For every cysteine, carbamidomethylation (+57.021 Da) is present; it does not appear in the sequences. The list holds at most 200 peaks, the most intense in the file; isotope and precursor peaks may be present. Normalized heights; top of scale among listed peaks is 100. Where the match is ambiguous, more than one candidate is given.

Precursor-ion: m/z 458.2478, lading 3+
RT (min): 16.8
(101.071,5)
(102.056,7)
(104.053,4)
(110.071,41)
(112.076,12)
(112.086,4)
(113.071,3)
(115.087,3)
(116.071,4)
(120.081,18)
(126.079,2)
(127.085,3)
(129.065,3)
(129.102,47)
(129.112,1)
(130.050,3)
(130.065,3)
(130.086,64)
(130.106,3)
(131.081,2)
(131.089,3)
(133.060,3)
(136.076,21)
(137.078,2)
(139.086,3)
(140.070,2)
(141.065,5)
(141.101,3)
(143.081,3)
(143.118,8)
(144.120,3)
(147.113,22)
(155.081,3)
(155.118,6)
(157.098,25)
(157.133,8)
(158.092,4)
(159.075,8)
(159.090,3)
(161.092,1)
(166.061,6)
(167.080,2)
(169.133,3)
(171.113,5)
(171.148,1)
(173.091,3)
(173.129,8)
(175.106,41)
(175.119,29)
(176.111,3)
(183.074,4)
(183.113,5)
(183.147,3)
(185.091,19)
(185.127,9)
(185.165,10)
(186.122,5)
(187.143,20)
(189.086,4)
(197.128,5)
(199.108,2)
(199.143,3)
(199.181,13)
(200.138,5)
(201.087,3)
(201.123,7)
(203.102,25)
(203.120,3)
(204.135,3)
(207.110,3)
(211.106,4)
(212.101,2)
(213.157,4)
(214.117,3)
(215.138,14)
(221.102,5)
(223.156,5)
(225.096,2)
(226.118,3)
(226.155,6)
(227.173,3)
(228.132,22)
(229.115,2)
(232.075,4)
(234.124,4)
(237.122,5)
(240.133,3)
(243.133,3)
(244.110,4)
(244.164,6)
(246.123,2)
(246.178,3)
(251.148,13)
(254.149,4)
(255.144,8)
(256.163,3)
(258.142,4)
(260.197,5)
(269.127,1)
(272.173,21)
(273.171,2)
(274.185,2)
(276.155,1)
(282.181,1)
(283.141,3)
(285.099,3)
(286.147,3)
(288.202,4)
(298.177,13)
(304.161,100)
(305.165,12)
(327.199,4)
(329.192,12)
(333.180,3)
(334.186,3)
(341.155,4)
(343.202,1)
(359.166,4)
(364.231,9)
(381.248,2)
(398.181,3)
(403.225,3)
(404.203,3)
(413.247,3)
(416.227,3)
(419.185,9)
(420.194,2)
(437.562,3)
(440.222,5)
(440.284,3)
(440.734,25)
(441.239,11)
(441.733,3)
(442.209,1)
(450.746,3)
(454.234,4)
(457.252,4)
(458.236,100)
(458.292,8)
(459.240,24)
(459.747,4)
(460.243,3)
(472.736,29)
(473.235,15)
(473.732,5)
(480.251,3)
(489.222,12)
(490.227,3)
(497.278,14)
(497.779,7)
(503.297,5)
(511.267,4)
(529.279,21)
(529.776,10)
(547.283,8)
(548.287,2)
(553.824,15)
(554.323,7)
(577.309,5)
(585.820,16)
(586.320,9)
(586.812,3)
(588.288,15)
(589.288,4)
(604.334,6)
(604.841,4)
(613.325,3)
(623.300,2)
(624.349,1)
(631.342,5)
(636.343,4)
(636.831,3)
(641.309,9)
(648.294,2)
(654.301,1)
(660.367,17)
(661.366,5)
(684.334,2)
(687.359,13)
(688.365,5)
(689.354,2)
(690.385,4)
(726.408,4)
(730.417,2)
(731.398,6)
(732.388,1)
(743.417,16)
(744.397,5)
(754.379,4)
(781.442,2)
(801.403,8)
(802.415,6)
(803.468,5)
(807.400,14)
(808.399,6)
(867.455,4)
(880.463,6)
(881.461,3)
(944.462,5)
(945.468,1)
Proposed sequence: TTLLHM(ox)LKDER
Reliability: near certain
Molecular formula: C58H101N17O19S
Calculated mass: 1371.7180 Da
Bond coverage: 10 of 10
Fragment ions: 175.12 (y1), 304.16 (y2), 419.19 (y3), 547.28 (y4), 660.37 (y5), 807.40 (y6), 404.20 (y6²⁺), 944.46 (y7), 472.74 (y7²⁺), 529.28 (y8²⁺), 585.82 (y9²⁺), 636.34 (y10²⁺), 203.10 (b2), 158.09 (y1-NH3), 286.15 (y2-H2O), 880.46 (y7-CH4SO), 440.73 (y7-CH4SO²⁺), 497.28 (y8-CH4SO²⁺), 577.31 (y9-NH3²⁺), 185.09 (b2-H2O), 298.18 (b3-H2O), 175.11 (a2), 364.23 (int. LLH), 511.27 (int. LLHM(ox)), 102.06 (immonium E), 104.05 (immonium M), 110.07 (immonium H), 112.09 (immonium R-NH3), 129.11 (immonium R), 176.11 (a2+i), 305.17 (y2+i), 441.24 (y7-CH4SO²⁺+i), 473.24 (y7²⁺+i), 473.73 (y7²⁺+2i), 497.78 (y8-CH4SO²⁺+i), 529.78 (y8²⁺+i), 548.29 (y4+i), 586.32 (y9²⁺+i), 661.37 (y5+i), 808.40 (y6+i), 881.46 (y7-CH4SO+i), 945.47 (y7+i)

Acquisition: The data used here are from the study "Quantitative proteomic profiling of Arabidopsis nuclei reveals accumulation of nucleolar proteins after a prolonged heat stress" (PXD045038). The sample originates from Arabidopsis thaliana. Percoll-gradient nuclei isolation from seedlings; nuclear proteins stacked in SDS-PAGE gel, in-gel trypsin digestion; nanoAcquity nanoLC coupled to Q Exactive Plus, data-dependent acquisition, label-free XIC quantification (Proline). The sample: strain: Col-0; material: seedling nuclei; time: 15-day-old seedlings; medium: MS medium with 1% sucrose; extract: nuclear protein extract. Proteins were cut into peptides with trypsin. Instrument used: Q Exactive Plus.